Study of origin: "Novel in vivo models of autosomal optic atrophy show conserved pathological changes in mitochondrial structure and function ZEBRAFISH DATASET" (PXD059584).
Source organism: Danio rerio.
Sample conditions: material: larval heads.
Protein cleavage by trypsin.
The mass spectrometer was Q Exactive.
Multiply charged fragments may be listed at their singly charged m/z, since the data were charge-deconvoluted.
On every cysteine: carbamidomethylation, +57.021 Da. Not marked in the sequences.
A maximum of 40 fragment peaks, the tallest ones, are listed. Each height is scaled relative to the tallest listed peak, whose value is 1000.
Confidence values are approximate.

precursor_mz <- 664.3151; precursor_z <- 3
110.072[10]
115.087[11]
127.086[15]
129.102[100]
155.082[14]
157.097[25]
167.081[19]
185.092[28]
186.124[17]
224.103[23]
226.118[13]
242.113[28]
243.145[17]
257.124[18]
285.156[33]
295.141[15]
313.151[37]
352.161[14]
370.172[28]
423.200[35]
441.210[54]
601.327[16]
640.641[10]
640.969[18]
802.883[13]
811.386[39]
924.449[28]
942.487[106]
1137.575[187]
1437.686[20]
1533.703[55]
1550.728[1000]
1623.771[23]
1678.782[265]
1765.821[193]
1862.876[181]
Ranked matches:
  AGPSGAP(ox)GQDGRP(ox)GPP(ox)GPAGSR (confidence 0.30)
Precursor neutral mass: 1989.923 Da
Peak identities: 924.45: y(10)+, 1137.58: y(12)+ +GR, 1437.69: y(15)+ +GQD, 1550.73: y(16)+ +P(ox), 811.39: y(17)++ +A, 1678.78: y(18)+ +G, 1765.82: y(19)+ +S, 1862.88: y(20)+ +P, 226.12: b(3)+ +AGP, 313.15: b(4)+ +S, 370.17: b(5)+ +G, 441.21: b(6)+ +A, 1533.70: y(16)-NH3+, 295.14: b(4)-H2O+, 352.16: b(5)-H2O+, 423.20: b(6)-H2O+, 285.16: a(4)+, 127.09: internal GP-CO, 155.08: internal GP, 157.10: internal PS-CO, 167.08: internal PS-H2O, 185.09: internal PS, 224.10: internal GPS-H2O, 242.11: internal GPS